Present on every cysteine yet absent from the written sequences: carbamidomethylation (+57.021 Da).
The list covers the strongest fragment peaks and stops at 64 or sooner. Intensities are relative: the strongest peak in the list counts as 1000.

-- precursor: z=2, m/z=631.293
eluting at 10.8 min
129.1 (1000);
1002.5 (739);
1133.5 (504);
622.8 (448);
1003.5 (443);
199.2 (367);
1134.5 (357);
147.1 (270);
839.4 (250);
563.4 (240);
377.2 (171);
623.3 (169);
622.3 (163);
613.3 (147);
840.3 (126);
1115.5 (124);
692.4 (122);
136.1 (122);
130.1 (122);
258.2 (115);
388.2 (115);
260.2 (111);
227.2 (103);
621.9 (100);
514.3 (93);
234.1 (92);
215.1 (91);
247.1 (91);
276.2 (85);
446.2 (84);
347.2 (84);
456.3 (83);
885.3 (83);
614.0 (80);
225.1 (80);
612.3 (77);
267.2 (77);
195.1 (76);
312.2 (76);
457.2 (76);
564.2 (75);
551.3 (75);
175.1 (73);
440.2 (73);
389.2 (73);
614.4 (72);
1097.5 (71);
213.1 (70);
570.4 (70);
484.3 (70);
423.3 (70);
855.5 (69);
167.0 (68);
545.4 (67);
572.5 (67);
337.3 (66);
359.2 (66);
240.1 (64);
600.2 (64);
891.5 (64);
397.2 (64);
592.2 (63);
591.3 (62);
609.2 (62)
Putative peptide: KMYFEGETEK
Conf.: confident, 99%
PTMs: none
Molecular formula: C56H84N12O19S
Monoisotopic mass: 1260.5696 Da
Intensity explained: 60%
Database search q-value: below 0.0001
Species: Nitrosopumilus maritimus
Peaks accounted for:
  129.1 y(1)-H2O
  136.1 imm. Y
  147.1 y(1)
  258.2 y(2)-H2O
  260.2 b(2)
  276.2 y(2)
  359.2 y(3)-H2O
  377.2 y(3)
  423.3 b(3)
  545.4 y(5)-H2O
  563.4 y(5)
  570.4 b(4)
  622.8 precursor-H2O++
  692.4 y(6)
  839.4 y(7)
  840.3 y(7) 13C
  885.3 b(7)
  1002.5 y(8)
  1003.5 y(8) 13C
  1097.5 b(9)-H2O
  1115.5 b(9)
  1133.5 y(9)
  1134.5 y(9) 13C

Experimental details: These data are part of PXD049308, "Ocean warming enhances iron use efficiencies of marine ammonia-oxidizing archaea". Sample from Nitrosopumilus maritimus SCM1. Mid-exponential cells; proteins extracted by modified bead-beating method, trypsin digested; LC-MS/MS on Dionex nanoLC coupled to Thermo Orbitrap Fusion. Peptides were produced with trypsin as the protease. Acquired on Orbitrap Fusion. Expect fragment mass errors of up to 0.5 m/z.